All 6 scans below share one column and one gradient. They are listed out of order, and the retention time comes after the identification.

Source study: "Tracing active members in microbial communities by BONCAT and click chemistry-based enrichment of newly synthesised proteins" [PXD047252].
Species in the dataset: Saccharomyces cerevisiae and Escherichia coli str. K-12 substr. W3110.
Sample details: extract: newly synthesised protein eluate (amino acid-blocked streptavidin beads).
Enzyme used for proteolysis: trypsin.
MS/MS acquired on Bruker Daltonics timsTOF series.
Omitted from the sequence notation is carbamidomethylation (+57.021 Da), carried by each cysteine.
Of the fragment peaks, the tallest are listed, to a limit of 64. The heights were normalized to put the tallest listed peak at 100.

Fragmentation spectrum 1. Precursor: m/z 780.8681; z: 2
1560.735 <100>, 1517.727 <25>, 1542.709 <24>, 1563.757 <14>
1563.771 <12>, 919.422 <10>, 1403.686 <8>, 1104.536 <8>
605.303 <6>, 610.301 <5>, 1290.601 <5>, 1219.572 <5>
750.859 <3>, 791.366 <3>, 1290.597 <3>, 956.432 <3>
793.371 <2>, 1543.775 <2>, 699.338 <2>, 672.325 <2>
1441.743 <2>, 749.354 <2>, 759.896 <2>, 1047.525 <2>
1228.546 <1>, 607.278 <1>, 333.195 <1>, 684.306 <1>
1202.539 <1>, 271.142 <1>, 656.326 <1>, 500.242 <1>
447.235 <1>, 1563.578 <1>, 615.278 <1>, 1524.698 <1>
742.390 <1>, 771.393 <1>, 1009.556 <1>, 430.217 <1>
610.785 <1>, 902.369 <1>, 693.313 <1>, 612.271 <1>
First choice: (carb)-NLADGKGAADGTNWK (probable, 90%)
Peak identities: [(333.195, "y2"), (447.235, "y3"), (605.303, "y5"), (791.366, "y7"), (919.422, "y9"), (1047.525, "y10"), (1104.536, "y11"), (1219.572, "y12"), (610.301, "y12^2"), (1290.601, "y13"), (1403.686, "y14"), (271.142, "b2"), (699.338, "b7"), (956.432, "b10"), (1228.546, "b13"), (1202.539, "y12-17"), (1560.735, "prec")]
Elution time: 22.8 minutes

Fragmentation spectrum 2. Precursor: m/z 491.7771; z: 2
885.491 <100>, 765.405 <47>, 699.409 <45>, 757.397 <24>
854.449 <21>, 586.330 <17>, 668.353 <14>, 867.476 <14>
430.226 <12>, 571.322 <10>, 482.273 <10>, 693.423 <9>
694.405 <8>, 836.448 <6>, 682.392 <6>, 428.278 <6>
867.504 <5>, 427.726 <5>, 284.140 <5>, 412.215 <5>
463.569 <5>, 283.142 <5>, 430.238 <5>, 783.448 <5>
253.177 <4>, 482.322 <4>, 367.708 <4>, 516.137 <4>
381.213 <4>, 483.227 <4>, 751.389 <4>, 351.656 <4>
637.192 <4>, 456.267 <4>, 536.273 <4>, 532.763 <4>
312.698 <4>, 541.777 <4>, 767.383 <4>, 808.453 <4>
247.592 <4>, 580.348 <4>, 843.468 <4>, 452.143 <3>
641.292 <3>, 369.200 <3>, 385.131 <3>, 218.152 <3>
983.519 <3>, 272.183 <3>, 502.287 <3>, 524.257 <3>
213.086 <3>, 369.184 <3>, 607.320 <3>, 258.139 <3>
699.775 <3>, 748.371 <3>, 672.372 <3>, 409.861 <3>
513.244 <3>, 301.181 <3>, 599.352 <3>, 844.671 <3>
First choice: PWLRPDAK (secure, 99%)
Peak identities: [(218.152, "y2"), (430.226, "y4"), (586.330, "y5"), (699.409, "y6"), (885.491, "y7"), (284.140, "b2"), (765.405, "b6"), (836.448, "b7"), (412.215, "y4-18"), (682.392, "y6-17"), (867.476, "y7-18"), (748.371, "b6-17"), (213.086, "int. PD"), (482.273, "int. LRPD")]
Elution time: 34.7 minutes

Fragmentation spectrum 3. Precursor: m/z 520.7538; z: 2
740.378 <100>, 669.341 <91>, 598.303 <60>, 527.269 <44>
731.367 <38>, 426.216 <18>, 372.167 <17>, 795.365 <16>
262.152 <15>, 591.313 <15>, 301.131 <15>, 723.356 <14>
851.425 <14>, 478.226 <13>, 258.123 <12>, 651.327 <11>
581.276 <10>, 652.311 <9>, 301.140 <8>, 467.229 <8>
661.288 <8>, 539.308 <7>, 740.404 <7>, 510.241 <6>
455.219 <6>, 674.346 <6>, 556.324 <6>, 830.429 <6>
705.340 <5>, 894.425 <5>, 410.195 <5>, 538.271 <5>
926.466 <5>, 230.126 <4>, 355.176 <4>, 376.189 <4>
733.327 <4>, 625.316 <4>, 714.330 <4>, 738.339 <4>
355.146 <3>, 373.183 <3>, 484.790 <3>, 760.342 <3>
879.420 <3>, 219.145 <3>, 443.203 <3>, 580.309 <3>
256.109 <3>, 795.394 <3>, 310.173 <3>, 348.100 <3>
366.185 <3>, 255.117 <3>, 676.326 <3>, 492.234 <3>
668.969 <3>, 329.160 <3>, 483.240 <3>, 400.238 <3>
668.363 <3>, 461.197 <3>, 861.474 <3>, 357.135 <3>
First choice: (carb)-AWAAATGGHR (probable, 85%)
Peak identities: [(426.216, "y4"), (527.269, "y5"), (598.303, "y6"), (669.341, "y7"), (740.378, "y8"), (926.466, "y9"), (301.131, "b2"), (372.167, "b3"), (443.203, "b4"), (510.241, "y5-17"), (581.276, "y6-17"), (651.327, "y7-18"), (652.311, "y7-17"), (723.356, "y8-17"), (455.219, "y9-17^2"), (230.126, "int. WA-28"), (258.123, "int. WA"), (329.160, "int. WAA")]
Elution time: 22.5 minutes

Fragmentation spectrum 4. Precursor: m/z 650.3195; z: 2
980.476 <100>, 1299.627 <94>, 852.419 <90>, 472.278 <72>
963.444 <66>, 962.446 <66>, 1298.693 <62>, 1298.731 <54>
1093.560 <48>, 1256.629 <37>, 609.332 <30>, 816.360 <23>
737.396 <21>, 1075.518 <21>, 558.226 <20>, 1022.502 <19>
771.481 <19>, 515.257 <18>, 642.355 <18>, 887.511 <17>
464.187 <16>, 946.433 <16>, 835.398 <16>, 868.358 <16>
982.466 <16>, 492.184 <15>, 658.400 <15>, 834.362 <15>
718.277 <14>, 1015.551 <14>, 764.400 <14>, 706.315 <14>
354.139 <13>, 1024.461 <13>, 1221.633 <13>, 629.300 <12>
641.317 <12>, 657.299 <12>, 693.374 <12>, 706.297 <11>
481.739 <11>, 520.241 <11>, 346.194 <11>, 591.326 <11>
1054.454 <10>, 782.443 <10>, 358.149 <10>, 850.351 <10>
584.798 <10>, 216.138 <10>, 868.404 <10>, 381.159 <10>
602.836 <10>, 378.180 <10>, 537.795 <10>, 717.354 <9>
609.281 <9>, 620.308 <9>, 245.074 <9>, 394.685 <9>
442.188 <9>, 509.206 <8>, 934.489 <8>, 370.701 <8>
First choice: (carb)-YIQDQHPEVK (probable, 85%)
Peak identities: [(472.278, "y4"), (609.332, "y5"), (737.396, "y6"), (852.419, "y7"), (980.476, "y8"), (1093.560, "y9"), (1054.454, "b8"), (591.326, "y5-18"), (835.398, "y7-17"), (963.444, "y8-17"), (481.739, "y8-18^2"), (641.317, "prec-18^2"), (1299.627, "prec"), (509.206, "int. QDQH")]
Elution time: 22.1 minutes

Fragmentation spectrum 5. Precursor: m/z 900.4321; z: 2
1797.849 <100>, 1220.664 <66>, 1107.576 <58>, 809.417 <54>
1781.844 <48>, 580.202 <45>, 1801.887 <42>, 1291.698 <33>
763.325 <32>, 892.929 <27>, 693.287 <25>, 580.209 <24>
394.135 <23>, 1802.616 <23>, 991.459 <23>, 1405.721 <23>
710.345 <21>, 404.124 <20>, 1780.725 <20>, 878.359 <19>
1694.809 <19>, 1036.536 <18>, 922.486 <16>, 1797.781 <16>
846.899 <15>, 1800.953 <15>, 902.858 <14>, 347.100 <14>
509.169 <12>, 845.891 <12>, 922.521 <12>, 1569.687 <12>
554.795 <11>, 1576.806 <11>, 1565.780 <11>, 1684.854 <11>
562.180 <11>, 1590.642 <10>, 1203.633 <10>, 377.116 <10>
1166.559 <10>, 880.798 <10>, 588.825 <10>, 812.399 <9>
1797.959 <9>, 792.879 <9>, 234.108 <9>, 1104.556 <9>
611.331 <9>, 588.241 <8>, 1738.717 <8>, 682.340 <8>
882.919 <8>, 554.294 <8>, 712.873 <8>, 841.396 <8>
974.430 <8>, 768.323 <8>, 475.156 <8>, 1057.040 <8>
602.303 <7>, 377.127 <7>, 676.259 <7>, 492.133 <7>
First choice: SGVSHELVLNAIADCQS (secure, 99%)
Peak identities: [(234.108, "y2"), (394.135, "y3"), (509.169, "y4"), (580.202, "y5"), (693.287, "y6"), (878.359, "y8"), (991.459, "y9"), (710.345, "b7"), (809.417, "b8"), (922.486, "b9"), (1036.536, "b10"), (1107.576, "b11"), (554.294, "b11^2"), (1220.664, "b12"), (1291.698, "b13"), (1694.809, "b16"), (377.116, "y3-17"), (492.133, "y4-17"), (676.259, "y6-17"), (974.430, "y9-17"), (1203.633, "b12-17"), (347.100, "int. ADC"), (404.124, "int. DCQ"), (475.156, "int. ADCQ")]
Elution time: 34.2 minutes

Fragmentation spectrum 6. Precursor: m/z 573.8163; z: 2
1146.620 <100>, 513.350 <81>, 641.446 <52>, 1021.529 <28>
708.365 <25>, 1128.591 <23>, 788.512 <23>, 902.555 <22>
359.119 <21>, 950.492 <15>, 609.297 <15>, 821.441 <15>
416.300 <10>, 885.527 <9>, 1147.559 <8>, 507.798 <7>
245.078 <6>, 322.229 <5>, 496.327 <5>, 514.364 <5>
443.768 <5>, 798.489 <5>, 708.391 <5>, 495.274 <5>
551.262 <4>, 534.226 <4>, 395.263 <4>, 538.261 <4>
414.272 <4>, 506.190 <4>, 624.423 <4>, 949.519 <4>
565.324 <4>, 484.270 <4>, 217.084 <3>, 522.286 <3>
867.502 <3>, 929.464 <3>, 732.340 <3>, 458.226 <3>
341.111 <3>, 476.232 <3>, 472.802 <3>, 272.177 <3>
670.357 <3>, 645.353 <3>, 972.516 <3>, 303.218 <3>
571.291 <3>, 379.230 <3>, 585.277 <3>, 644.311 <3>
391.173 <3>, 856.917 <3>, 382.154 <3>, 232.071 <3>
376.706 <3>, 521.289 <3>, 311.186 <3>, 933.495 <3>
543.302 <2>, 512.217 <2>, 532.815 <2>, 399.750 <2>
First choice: DENFKPLKR (secure, 99%)
Peak identities: [(303.218, "y2"), (416.300, "y3"), (513.350, "y4"), (641.446, "y5"), (788.512, "y6"), (902.555, "y7"), (245.078, "b2"), (359.119, "b3"), (506.190, "b4"), (972.516, "b8"), (496.327, "y4-17"), (624.423, "y5-17"), (885.527, "y7-17"), (507.798, "y8-17^2"), (341.111, "b3-18"), (217.084, "a2"), (1146.620, "prec")]
Elution time: 21.6 minutes